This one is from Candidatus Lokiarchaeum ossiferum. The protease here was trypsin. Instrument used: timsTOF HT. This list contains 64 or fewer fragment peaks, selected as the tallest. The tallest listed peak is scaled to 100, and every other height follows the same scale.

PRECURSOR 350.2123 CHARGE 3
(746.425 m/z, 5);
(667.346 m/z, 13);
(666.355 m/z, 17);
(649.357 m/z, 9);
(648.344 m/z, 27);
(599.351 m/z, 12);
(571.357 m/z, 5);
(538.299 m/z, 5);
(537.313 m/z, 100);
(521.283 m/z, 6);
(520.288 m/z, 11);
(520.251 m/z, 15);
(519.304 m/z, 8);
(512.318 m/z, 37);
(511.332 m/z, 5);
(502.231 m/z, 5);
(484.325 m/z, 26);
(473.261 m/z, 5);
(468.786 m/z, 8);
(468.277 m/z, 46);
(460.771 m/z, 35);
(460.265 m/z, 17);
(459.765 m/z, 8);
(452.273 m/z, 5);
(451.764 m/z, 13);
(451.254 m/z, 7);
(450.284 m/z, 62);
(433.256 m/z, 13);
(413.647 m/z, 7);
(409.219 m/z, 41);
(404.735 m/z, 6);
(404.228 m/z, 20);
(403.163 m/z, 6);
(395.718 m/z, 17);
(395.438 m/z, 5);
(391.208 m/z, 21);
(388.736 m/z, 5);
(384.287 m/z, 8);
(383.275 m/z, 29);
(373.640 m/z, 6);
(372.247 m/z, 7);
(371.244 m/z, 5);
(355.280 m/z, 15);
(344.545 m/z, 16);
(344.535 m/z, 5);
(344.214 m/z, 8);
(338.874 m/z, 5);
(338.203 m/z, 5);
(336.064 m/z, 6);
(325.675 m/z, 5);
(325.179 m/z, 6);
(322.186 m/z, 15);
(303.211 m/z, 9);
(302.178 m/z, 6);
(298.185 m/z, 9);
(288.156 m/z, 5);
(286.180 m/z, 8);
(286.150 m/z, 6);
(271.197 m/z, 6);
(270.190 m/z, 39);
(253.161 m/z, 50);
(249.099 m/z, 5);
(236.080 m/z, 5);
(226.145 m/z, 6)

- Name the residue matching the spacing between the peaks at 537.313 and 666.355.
  The gap equals 129.042 and corresponds to glutamate (E), which has a residue mass of 129.043.

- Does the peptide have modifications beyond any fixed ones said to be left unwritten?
  No, nothing to report.

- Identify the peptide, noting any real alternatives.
    LRLESFRK, probability 99%

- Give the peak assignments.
  y2 303.211, y3 450.284, y4 537.313, y5 666.355, y7^2 468.277, b2 270.190, b3 383.275, b4 512.318, b5 599.351, b6 746.425, b7^2 451.764, y3-NH3 433.256, y4-H2O 519.304, y4-NH3 520.288, y5-H2O 648.344, y7-NH3^2 459.765, b2-NH3 253.161, a3 355.280, a4 484.325, a5 571.357, parent-H2O^3 344.214, parent-NH3^3 344.535, internal SFR 391.208, internal ESFR 520.251

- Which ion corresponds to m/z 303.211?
  The identity of the m/z 303.211 peak is y2: the last 2 residues (RK), charge 1+.

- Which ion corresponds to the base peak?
  m/z 537.313: y4, the last 4 residues (SFRK), charge 1+.

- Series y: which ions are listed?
  y2, y3, y4, y5 and y7.

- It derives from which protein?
  Methionine aminopeptidase (NEF87_004454, A0ABY6I018), residues 42 to 49.